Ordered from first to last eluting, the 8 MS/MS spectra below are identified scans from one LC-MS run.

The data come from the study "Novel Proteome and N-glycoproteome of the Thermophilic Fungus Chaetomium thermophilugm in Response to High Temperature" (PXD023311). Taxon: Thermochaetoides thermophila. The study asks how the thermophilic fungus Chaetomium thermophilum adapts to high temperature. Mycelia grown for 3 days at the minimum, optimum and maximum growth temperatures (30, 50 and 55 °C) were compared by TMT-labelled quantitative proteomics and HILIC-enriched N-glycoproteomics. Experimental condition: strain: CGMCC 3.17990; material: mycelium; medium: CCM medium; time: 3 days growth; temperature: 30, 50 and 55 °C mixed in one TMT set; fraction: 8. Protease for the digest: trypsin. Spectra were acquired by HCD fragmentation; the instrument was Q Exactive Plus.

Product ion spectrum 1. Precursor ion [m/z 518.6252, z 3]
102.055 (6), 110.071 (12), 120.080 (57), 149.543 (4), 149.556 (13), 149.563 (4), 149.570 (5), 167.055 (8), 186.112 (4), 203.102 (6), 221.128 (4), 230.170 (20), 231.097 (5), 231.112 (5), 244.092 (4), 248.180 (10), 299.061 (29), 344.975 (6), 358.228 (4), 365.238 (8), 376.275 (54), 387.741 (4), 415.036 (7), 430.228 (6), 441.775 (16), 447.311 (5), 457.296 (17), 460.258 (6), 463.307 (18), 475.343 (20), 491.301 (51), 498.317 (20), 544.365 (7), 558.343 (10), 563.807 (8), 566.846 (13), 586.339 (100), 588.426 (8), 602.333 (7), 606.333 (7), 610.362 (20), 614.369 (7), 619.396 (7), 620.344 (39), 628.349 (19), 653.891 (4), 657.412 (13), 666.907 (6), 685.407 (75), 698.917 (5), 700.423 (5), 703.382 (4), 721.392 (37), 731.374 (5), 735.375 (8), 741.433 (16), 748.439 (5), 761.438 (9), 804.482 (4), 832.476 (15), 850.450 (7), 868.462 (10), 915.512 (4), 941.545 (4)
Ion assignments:
376.275	y1
491.301	y2
620.344	y3
721.392	y4
868.462	y5
358.228	b2
457.296	b3
586.339	b4
685.407	b5
832.476	b6
602.333	y3-H2O
703.382	y4-H2O
850.450	y5-H2O
915.512	b7-H2O
558.343	a4
657.412	a5
804.482	a6
203.102	internal TE-CO
231.097	internal TE
102.055	Imm-E
120.080	Imm-F
230.170	cleaved tag
Best match: [TMT6plex]-AGVEVFTEDK[TMT6plex] with an M+1 precursor - 99%

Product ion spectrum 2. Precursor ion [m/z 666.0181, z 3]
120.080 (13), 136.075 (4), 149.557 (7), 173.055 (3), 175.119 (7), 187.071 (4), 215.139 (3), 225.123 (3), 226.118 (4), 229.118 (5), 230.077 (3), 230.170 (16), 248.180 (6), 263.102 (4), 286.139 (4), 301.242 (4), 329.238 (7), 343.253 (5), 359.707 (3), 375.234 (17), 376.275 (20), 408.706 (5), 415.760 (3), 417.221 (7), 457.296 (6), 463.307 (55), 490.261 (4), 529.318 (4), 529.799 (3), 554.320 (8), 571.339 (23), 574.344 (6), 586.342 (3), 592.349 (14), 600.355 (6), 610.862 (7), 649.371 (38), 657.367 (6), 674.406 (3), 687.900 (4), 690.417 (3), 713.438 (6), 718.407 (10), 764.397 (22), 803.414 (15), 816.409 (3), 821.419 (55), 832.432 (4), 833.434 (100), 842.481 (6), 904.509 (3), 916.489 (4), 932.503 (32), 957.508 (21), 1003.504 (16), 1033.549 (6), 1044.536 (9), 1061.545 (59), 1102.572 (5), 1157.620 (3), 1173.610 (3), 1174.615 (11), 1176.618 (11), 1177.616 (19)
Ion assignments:
376.275	y1
463.307	y2
592.349	y3
649.371	y4
764.397	y5
821.419	y6
343.253	b1
457.296	b2
571.339	b3
718.407	b4
833.434	b5
932.503	b6
1061.545	b7
574.344	y3-H2O
803.414	y6-H2O
916.489	y7-H2O
816.409	b5-NH3
690.417	a4
904.509	a6
1033.549	a7
173.055	internal GD
187.071	internal GE
229.118	internal VE
230.077	internal GDG
263.102	internal FD
286.139	internal LGD
120.080	Imm-F
230.170	cleaved tag
Best match: [TMT6plex]-LNNFDVELGDGESK[TMT6plex] with an M+1 precursor - 99%

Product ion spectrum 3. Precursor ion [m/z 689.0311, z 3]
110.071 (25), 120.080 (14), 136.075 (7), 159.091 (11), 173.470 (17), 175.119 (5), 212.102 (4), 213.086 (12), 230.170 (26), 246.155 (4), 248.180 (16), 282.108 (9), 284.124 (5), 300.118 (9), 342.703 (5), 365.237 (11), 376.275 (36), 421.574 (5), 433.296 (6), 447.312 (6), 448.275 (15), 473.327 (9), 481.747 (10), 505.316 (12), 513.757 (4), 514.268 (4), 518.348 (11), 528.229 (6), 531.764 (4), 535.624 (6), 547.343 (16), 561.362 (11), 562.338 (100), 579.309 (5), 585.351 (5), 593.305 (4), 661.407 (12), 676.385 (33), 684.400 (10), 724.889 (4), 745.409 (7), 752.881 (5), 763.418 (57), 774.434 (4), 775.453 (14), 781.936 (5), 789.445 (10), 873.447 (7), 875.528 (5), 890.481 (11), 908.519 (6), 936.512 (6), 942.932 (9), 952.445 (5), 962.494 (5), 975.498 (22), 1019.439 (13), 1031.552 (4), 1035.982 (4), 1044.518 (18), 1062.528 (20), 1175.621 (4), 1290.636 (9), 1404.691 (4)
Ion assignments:
376.275	y1
505.316	y2
562.338	y3
661.407	y4
775.453	y5
890.481	y6
448.275	b2
561.362	b3
676.385	b4
763.418	b5
975.498	b7
1062.528	b8
1175.621	b9
1290.636	b10
1404.691	b11
873.447	y6-NH3
745.409	b5-H2O
1044.518	b8-H2O
213.086	internal PD
282.108	internal DSP-H2O
300.118	internal DSP
528.229	internal PDSLD
120.080	Imm-F
230.170	cleaved tag
Best match: [TMT6plex]-FAIDSPDSLDNVGEK[TMT6plex] - 99%
Error: -3.2 ppm

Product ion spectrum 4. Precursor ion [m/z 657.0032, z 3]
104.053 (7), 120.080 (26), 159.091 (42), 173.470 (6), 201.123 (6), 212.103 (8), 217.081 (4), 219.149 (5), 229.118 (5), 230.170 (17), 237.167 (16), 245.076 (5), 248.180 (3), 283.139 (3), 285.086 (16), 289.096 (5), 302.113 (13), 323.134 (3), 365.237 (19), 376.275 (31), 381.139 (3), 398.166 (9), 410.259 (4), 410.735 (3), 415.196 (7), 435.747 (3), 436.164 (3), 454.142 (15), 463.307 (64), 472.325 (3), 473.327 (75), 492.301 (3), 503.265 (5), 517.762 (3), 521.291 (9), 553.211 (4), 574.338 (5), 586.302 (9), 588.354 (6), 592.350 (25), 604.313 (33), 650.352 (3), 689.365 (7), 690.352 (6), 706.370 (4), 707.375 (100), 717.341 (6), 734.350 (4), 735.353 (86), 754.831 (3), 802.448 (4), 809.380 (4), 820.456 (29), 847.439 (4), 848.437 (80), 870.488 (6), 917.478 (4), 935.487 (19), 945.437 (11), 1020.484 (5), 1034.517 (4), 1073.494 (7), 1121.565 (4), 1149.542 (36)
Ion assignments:
376.275	y1
463.307	y2
592.350	y3
707.375	y4
820.456	y5
410.735	y5^2
935.487	y6
1121.565	y7
503.265	b3
604.313	b4
735.353	b5
848.437	b6
1034.517	b7
1149.542	b8
574.338	y3-H2O
689.365	y4-H2O
690.352	y4-NH3
802.448	y5-H2O
917.478	y6-H2O
586.302	b4-H2O
717.341	b5-H2O
201.123	internal DL-CO
217.081	internal ES
229.118	internal DL
245.076	internal N[Deamidated]E
302.113	internal WD
415.196	internal LWD
104.053	Imm-M
159.091	Imm-W
230.170	cleaved tag
Best match: [TMT6plex]-DGTTMLWDLN[Deamidated]ESK[TMT6plex] - 99%
Error: -1.9 ppm

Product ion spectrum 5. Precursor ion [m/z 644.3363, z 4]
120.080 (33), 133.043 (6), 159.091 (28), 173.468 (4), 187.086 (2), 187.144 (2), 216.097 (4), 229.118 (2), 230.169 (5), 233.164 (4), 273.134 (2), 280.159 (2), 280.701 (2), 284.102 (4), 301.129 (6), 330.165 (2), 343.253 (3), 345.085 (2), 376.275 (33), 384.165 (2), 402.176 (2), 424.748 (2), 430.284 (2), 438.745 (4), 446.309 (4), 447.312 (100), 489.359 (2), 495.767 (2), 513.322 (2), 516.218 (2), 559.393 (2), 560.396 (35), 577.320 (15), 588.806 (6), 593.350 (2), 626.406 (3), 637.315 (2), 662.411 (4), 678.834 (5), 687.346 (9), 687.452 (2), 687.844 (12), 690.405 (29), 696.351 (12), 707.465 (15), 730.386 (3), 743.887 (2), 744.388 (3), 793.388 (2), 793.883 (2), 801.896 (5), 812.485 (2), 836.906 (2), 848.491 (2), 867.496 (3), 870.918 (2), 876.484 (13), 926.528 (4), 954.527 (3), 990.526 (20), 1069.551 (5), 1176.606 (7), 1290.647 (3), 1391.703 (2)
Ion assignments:
376.275	y1
447.312	y2
560.396	y3
280.701	y3^2
707.465	y4
867.496	y5
954.527	y6
1069.551	y7
343.253	b1
430.284	b2
577.320	b3
690.405	b4
876.484	b5
990.526	b6
1176.606	b7
1290.647	b8
1391.703	b9
513.322	b3-CH4SO
626.406	b4-CH4SO
812.485	b5-CH4SO
926.528	b6-CH4SO
662.411	a4
848.491	a5
216.097	internal NT
229.118	internal ID
273.134	internal WN-CO
301.129	internal WN
330.165	internal TID
384.165	internal WNT-H2O
402.176	internal WNT
516.218	internal NWNT
120.080	Imm-F
133.043	Imm-C(cam)
159.091	Imm-W
230.169	cleaved tag
Best match: [TMT6plex]-ISM[Oxidation]LWNWNTIDSC[Carbamidomethyl]FIAK[TMT6plex] with an M+1 precursor - 99%

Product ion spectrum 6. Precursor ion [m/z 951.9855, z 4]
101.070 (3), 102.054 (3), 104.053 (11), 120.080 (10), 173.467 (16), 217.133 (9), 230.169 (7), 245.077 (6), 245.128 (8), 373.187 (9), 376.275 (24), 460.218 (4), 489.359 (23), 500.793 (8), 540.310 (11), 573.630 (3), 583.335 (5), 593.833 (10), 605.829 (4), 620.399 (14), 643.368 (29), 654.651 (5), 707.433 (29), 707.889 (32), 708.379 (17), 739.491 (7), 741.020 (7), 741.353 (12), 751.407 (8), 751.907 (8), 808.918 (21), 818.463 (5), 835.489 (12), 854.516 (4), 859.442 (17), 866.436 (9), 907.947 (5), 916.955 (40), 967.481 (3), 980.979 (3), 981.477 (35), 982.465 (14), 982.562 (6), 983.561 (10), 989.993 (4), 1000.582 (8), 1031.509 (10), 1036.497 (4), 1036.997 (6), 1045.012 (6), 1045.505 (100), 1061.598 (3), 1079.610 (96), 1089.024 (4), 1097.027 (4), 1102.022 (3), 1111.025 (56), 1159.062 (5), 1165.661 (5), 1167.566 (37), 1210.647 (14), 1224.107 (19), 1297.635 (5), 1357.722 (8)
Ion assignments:
376.275	y1
489.359	y2
620.399	y3
707.433	y4
835.489	y5
982.562	y6
1079.610	y7
540.310	y7^2
1210.647	y8
605.829	y8^2
1357.722	y9
1000.582	b5
500.793	b5^2
593.833	b6^2
643.368	b7^2
707.889	b8^2
751.407	b9^2
808.918	b10^2
859.442	b11^2
916.955	b12^2
981.477	b13^2
1045.505	b14^2
1111.025	b15^2
1167.566	b16^2
1224.107	b17^2
1297.635	b18^2
818.463	y5-NH3
1061.598	y7-H2O
983.561	b5-NH3
907.947	b12-H2O^2
1036.497	b14-H2O^2
1036.997	b14-NH3^2
1102.022	b15-H2O^2
1159.062	b16-NH3^2
217.133	internal PF-CO
245.077	internal DE
245.128	internal PF
373.187	internal QML
460.218	internal PFQS
101.070	Imm-Q
102.054	Imm-E
104.053	Imm-M
120.080	Imm-F
230.169	cleaved tag
751.907	b9^2 13C
Best match: [TMT6plex]-SPNK[TMT6plex]DWVESDTDEQMLLFMPFQSMLK[TMT6plex] with an M+1 precursor - 99%

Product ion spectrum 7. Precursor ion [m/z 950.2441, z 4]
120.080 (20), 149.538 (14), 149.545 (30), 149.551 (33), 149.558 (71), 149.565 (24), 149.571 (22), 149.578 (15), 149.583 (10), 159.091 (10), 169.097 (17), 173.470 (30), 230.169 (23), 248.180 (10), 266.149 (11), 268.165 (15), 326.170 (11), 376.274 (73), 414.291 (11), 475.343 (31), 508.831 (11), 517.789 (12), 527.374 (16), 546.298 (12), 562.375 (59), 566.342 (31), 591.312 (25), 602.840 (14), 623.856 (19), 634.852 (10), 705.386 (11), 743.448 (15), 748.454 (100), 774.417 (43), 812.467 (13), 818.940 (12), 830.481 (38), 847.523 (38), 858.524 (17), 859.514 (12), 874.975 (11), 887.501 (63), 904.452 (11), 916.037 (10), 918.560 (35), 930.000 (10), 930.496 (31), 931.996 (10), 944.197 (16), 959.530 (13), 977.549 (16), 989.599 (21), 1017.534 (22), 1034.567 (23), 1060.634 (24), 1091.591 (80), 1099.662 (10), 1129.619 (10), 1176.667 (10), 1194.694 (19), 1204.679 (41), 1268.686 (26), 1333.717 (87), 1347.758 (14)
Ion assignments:
376.274	y1
475.343	y2
562.375	y3
748.454	y4
847.523	y5
918.560	y6
989.599	y7
1060.634	y8
414.291	b2
527.374	b3
743.448	b5
830.481	b6
977.549	b7
1034.567	b8
1091.591	b9
1204.679	b10
1333.717	b11
812.467	b6-H2O
959.530	b7-H2O
169.097	internal PA
268.165	internal PAV
120.080	Imm-F
159.091	Imm-W
230.169	cleaved tag
Best match: [TMT6plex]-AIISESFGGIEPAVAMEC[Carbamidomethyl]TGAESSIAAAVWSVK[TMT6plex] with an M+1 precursor - 99%

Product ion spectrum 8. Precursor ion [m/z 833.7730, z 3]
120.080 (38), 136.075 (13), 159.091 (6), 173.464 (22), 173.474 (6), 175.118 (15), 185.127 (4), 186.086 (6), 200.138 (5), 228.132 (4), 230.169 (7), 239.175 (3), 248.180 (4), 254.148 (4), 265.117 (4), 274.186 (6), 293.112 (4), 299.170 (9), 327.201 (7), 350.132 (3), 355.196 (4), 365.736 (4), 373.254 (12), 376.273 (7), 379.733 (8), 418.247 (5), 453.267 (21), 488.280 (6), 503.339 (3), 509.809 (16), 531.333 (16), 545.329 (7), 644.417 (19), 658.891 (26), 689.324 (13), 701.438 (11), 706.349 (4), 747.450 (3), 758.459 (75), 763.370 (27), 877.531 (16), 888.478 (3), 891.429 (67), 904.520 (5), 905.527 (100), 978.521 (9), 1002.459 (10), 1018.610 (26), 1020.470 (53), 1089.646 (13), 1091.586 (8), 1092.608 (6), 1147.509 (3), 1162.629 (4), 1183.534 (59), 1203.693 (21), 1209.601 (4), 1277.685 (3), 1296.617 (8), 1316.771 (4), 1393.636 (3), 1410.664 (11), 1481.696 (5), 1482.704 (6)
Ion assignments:
175.118	y1
274.186	y2
373.254	y3
488.280	y4
706.349	y5
763.370	y6
891.429	y8
1020.470	y9
1183.534	y10
1296.617	y11
1410.664	y12
1481.696	y13
418.247	b2
531.333	b3
644.417	b4
701.438	b5
758.459	b6
905.527	b7
1018.610	b8
1089.646	b9
1203.693	b10
1316.771	b11
689.324	y5-NH3
1002.459	y9-H2O
1393.636	y12-NH3
503.339	a3
877.531	a7
185.127	internal LA
186.086	internal AN
200.138	internal NL-CO
228.132	internal NL
265.117	internal YE-CO
293.112	internal YE
299.170	internal LAN
350.132	internal YEG
120.080	Imm-F
136.075	Imm-Y
159.091	Imm-W
230.169	cleaved tag
1482.704	y13 13C
Best match: [TMT6plex]-STIIGGFLANLYEGAGW[Dioxidation]DVVR - 90%
Error: -1.5 ppm